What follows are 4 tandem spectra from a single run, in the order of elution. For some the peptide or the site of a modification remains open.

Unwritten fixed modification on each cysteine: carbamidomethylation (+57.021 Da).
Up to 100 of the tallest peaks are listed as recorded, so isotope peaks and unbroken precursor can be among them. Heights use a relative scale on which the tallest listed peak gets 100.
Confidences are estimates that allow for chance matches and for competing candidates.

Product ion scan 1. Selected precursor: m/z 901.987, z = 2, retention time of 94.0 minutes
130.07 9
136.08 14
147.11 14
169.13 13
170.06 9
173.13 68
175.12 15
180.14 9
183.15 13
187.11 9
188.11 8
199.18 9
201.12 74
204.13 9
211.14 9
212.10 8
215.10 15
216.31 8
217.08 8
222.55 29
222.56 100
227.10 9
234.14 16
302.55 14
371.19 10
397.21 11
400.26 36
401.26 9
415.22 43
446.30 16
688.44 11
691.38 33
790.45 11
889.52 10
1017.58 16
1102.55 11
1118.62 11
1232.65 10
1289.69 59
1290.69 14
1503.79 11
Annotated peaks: y1 147.11, a2 173.13, int VS 187.11, b2 201.12, int VD 215.10, y2 234.14, int VDVG 371.19, b4-H2O 397.21, b4 415.22, y4 446.30, y6 691.38, y7 790.45, y8 889.52, y10 1017.58, y11 1118.62, y14 1289.69, y14+i 1290.69, y16 1503.79
Likeliest peptide: SLVDVGGGTGAVVNMIVSK (99%)
Monoisotopic mass: 1801.9608 Da | Backbone bonds with an ion: 12 of 18 | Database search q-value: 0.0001 | Species: Cajanus cajan

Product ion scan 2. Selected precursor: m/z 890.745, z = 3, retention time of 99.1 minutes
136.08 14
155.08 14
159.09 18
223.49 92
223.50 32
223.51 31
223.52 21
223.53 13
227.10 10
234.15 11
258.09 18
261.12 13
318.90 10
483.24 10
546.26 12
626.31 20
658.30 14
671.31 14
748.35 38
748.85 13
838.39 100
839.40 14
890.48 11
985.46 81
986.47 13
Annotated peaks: imm. Y 136.08, int PG 155.08, imm. W 159.09, y2 234.15, int PC 258.09, int PY 261.12, int PYVGE 546.26, y5 626.31, int PGPCVF 658.30, y11(2+) 671.31, y13(2+) 748.35, y13(2+)+i 748.85, y7 838.39, y7+i 839.40, y8 985.46, y8+i 986.47
Likeliest peptide: ADGTPYVGEVWPGPCVFPDYTQSK (90%)
Monoisotopic mass: 2669.2108 Da | Backbone bonds with an ion: 6 of 23 | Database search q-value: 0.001 | Species: Cajanus cajan

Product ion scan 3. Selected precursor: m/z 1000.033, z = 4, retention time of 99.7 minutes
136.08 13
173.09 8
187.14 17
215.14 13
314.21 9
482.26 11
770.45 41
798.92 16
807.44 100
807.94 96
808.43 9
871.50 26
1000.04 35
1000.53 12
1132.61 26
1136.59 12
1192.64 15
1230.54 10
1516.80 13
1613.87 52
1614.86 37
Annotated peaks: imm. Y 136.08, a2 187.14, b2 215.14, b3 314.21, int PPSSI 482.26, y6 770.45, y14-NH3(2+) 798.92, y14(2+) 807.44, y14(2+)+i 807.94, y14(2+)+2i 808.43, y7 871.50, y9 1132.61, b11 1136.59, b22(2+) 1192.64, y13 1516.80, y14 1613.87, y14+i 1614.86
Likeliest peptide: TLVAIGTHDLDKLQGPFTYEALPPSSINFTPLKQER (60%)

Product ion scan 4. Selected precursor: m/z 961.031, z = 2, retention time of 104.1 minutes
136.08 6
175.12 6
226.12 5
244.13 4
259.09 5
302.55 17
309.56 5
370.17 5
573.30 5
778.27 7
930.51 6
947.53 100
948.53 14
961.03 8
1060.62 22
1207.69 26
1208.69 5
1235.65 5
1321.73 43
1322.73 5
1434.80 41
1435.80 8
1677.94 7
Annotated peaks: imm. Y 136.08, y1 175.12, b2-H2O 226.12, b2 244.13, b4-H2O 370.17, y8-NH3 930.51, y8 947.53, y8+i 948.53, parent(2+) 961.03, y9 1060.62, y10 1207.69, y10+i 1208.69, y11 1321.73, y11+i 1322.73, y12 1434.80, y12+i 1435.80, y15 1677.94
Likeliest peptide: DKGSVLNFIPYTLQAVR (90%)
Monoisotopic mass: 1920.0469 Da | Backbone bonds with an ion: 7 of 16 | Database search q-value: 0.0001 | Species: Cajanus cajan

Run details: The biological material was derived from Cajanus cajan. Conditions of this sample: material: leaf. The proteins underwent trypsin digestion. Instrument of acquisition: Q Exactive HF.